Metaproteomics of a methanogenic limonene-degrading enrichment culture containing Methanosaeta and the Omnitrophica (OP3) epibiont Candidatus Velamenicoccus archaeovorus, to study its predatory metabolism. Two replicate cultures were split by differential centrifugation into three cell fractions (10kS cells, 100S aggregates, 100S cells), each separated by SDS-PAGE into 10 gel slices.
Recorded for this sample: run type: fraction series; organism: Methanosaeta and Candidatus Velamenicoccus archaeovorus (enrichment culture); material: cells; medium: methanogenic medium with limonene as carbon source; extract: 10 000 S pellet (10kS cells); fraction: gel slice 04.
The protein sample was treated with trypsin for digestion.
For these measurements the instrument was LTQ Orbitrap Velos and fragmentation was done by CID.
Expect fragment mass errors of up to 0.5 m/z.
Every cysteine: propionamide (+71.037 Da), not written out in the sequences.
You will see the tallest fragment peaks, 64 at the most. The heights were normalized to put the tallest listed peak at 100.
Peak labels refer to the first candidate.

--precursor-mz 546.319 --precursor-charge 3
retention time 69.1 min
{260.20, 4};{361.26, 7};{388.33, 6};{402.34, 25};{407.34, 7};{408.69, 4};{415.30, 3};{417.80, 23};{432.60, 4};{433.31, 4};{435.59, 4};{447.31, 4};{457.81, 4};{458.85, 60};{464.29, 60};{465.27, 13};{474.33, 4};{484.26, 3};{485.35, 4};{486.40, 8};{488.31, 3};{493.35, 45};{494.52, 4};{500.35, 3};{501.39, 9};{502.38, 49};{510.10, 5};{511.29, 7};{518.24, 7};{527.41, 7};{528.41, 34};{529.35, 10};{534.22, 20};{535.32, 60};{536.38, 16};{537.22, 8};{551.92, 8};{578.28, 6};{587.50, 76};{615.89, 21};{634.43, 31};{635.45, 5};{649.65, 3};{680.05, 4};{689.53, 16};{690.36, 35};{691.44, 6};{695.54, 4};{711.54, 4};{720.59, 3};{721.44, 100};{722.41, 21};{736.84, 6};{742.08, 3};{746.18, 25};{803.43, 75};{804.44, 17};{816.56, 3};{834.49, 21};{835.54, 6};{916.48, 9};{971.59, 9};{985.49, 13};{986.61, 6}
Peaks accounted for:
| m/z | ion |
|---|---|
| 260.20 | y2 |
| 361.26 | y7 2+ |
| 402.34 | b8 2+ |
| 407.34 | y3 |
| 417.80 | y8 2+ |
| 447.31 | b4 |
| 458.85 | b9 2+ |
| 464.29 | y4 |
| 465.27 | y4 isotope |
| 474.33 | y9 2+ |
| 493.35 | b10-H2O 2+ |
| 502.38 | b10 2+ |
| 535.32 | y5 |
| 536.38 | y5 isotope |
| 551.92 | b11 2+ |
| 587.50 | b12 2+ |
| 615.89 | b13 2+ |
| 634.43 | y6 |
| 635.45 | y6 isotope |
| 689.53 | b14 2+ |
| 690.36 | b7 |
| 691.44 | b7 isotope |
| 721.44 | y7 |
| 722.41 | y7 isotope |
| 746.18 | b15 2+ |
| 803.43 | b8 |
| 804.44 | b8 isotope |
| 834.49 | y8 |
| 835.54 | y8 isotope |
| 916.48 | b9 |
| 985.49 | b10-H2O |
| 986.61 | b10-H2O isotope |
Call: HPVIGADIISVAGFLK
Confidence in the match: 99%
Order taken from the database: H1-I4, G5-D7